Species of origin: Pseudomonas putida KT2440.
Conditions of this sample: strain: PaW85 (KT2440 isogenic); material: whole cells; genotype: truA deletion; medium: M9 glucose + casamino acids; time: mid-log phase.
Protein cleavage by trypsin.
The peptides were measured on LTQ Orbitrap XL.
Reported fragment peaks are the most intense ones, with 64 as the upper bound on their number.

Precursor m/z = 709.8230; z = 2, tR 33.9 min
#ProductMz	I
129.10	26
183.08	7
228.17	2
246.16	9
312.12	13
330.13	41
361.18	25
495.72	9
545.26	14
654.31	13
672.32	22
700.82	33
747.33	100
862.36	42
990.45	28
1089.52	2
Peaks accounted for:
mz,ion
747.33,y7
862.36,y8
330.13,b3
700.82,prec-H2O++
990.45,y9
361.18,y3
672.32,b6
545.26,y10++
312.12,b3-H2O
654.31,b6-H2O
246.16,y2
495.72,y9++
183.08,b2-H2O
1089.52,y10
228.17,int. VK
Rank 1: EAEVKDPSSDDRA
Probability: 99%
Share of listed intensity explained: 93% | Bonds covered: 6 of 12 | Protein: Type VI secretion protein (PP_3100, Q88I99) | Taxon: Pseudomonas putida | Residues whose order the peaks leave open: E1-E3, P7-D10, R12-A13